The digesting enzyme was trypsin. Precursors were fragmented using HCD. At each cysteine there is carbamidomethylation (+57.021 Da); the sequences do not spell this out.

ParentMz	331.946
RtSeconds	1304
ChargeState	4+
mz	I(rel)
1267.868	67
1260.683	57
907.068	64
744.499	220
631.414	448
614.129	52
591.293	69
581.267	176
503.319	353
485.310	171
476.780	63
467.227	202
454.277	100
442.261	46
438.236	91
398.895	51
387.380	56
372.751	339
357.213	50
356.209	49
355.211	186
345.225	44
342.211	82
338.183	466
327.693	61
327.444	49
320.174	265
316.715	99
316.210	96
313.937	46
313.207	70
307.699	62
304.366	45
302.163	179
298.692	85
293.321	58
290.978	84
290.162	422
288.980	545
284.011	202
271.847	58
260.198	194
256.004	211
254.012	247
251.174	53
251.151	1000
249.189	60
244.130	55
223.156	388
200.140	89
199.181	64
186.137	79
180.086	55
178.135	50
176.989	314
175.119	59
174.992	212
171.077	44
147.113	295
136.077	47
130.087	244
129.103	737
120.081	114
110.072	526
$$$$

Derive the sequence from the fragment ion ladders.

A neutral mass of 1323.755 Da follows from the precursor at m/z 331.946 with charge 4+.

With water plus a proton (19.018) as the starting point, the y ladder from the C-terminus reads:
y1 147.113: +128.095 = K
y2 260.198: +113.085 = L/I
y4 503.319: +243.121 = tentatively D + K, or R + S, order unknown
y5 631.414: +128.095 = K
y6 744.499: +113.085 = L/I
Taking the last y ion from MH+ leaves 580.26 = an unread stretch

b series | from N-terminus | start H+ (1.007):
b2 251.151: +250.144 = tentatively H + L/I, order unknown
b3 338.183: +87.032 = S
b4 467.227: +129.044 = E
b5 581.267: +114.040 = N

That gives (250.144 Da)SENLK(243.121 Da)LK; these steps do not settle the rest. Any L could be I.

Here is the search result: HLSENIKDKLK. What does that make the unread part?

The gap of 250.144 is HL, calculated 250.143.
The gap of 243.121 is DK, calculated 243.122.
Peptide mass: 1323.751 Da (calculated).

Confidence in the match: 0.99
Fragment matches: y1 at 147.113; y2 at 260.198; y4 at 503.319; y5 at 631.414; y5^2+ at 316.210; y6 at 744.499; y6^2+ at 372.751; b2 at 251.151; b3 at 338.183; b4 at 467.227; b5 at 581.267; y1-18 at 129.103; y1-17 at 130.087; y3-17^2+ at 186.137; y4-18 at 485.310; y5-17^2+ at 307.699; b3-18 at 320.174; a2 at 223.156; precursor-18^4+ at 327.444; precursor-17^4+ at 327.693; precursor^3+ at 442.261; int(KD) at 244.130; int(IKD) at 357.213; Imm-H at 110.072